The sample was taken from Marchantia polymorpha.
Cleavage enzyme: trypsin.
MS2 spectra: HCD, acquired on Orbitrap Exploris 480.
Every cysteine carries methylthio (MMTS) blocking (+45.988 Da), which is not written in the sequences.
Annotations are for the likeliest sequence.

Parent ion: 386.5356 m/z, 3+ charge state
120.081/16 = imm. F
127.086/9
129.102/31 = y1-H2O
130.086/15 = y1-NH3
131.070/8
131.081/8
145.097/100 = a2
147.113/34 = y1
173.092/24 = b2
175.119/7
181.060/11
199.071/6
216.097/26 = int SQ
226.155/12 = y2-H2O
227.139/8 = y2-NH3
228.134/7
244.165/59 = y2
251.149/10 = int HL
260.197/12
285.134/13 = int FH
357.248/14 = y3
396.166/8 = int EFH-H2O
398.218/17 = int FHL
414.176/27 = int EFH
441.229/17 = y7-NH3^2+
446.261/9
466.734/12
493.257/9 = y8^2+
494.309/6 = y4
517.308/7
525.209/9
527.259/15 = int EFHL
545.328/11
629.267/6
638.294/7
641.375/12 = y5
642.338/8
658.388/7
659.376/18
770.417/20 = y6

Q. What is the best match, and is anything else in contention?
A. TASQEFHLPK
Estimated confidence: 99%